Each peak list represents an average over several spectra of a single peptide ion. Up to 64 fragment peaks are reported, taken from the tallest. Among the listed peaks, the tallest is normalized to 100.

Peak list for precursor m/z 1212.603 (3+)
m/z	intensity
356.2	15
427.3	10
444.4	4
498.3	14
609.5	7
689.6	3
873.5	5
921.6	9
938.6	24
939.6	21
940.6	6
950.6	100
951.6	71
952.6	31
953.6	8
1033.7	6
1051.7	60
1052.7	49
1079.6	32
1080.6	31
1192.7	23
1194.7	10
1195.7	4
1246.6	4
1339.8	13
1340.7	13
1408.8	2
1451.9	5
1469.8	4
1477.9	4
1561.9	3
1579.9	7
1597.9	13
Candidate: HLLTSGISEIPEEATFTNVEQFLEPLELC[Carbamidomethyl]YR, 90%
PTMs: carbamidomethylation on C29 | Stretches of unproven order: H1-G6, I7-E9, P11-A14, T15-Q21, L26-L28, C29-R31
Peak assignments: y6++ at 427.3, y3 at 498.3, b6 at 609.5, b9-NH3 at 921.6, b9 at 938.6, y7 at 950.6, y7 M+1 at 951.6, b10-H2O at 1033.7, b10 at 1051.7, b10 M+1 at 1052.7, y8 at 1079.6, y9 at 1192.7, y10 at 1339.8, y10 M+1 at 1340.7, b14 at 1477.9, y12-NH3 at 1579.9

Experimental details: Source organism: Zea mays. The fragmentation method was HCD. Low-resolution MS/MS; allow 0.5 m/z on fragment masses.